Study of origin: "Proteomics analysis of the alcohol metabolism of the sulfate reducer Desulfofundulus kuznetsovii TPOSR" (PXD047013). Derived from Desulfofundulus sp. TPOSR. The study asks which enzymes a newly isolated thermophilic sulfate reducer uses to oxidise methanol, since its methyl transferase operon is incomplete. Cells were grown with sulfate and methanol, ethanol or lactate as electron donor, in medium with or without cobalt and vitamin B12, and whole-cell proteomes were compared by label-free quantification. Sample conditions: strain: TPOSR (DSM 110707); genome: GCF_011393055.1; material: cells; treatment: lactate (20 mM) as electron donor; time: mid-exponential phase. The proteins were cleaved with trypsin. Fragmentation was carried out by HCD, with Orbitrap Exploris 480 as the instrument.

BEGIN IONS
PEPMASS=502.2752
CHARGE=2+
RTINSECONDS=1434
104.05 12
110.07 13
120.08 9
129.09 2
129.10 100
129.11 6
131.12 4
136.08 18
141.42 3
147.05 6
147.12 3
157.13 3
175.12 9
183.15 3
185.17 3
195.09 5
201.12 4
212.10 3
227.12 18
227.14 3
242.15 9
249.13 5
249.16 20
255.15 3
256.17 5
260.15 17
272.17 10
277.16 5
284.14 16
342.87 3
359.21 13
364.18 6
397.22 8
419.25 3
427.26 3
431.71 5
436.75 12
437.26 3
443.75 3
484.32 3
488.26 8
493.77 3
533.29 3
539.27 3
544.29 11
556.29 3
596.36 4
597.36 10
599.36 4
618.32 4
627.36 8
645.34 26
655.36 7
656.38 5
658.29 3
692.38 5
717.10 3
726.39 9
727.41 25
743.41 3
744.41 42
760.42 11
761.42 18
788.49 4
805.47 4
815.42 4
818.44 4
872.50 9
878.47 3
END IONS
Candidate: MKVTFLGHA (0.99)
Calculated mass: 1002.5321 Da; Mass error: +3.8 ppm; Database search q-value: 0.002; Source protein: UPF0173 metal-dependent hydrolase SAMN02745219_00930 (SAMN02745219_00930, A0A1M6DIU6); Neutral mass: 1002.536 Da; Termini: one end was not made by the enzyme
Assignments:
227.12	y2+
284.14	y3+
397.22	y4+
544.29	y5+
645.34	y6+
744.41	y7+
872.50	y8+
436.75	y8++
260.15	b2+
359.21	b3+
726.39	y7-H2O+
760.42	b7-NH3+
104.05	immonium M
110.07	immonium H
120.08	immonium F